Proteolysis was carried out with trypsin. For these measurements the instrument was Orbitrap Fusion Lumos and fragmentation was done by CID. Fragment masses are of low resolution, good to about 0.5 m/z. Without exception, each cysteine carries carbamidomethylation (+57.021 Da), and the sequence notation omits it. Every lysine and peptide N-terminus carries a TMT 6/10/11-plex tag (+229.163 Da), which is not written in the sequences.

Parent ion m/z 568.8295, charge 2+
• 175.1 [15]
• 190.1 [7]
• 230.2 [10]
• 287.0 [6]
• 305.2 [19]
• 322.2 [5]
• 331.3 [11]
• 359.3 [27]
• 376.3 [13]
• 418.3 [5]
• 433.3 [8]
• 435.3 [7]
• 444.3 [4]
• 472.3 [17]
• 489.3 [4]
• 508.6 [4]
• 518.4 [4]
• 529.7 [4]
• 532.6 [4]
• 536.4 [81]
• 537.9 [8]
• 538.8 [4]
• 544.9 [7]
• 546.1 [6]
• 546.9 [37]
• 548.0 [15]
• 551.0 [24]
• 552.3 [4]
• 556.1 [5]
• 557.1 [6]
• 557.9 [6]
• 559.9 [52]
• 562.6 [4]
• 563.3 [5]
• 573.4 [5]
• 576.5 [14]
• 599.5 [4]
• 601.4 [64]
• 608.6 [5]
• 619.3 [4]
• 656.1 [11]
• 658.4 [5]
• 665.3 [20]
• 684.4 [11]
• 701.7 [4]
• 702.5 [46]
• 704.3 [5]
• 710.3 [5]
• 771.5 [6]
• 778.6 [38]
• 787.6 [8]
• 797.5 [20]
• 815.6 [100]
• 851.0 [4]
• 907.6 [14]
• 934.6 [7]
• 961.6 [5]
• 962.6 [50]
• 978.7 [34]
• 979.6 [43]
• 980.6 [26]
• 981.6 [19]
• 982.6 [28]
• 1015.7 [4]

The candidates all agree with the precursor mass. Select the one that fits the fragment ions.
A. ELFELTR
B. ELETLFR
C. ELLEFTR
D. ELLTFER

B (ELETLFR). Count the b and y ions that match: 8 for A, 12 for B, 7 for C and 7 for D.

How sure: high
Assigned peaks: 175.1 -> y1; 322.2 -> y2; 435.3 -> y3; 536.4 -> y4; 665.3 -> y5; 778.6 -> y6; 359.3 -> b1; 472.3 -> b2; 601.4 -> b3; 702.5 -> b4; 815.6 -> b5; 962.6 -> b6; 305.2 -> y2-NH3; 418.3 -> y3-NH3; 518.4 -> y4-H2O; 684.4 -> b4-H2O; 797.5 -> b5-H2O; 331.3 -> a1; 444.3 -> a2; 573.4 -> a3; 934.6 -> a6; 559.9 -> prec-H2O^2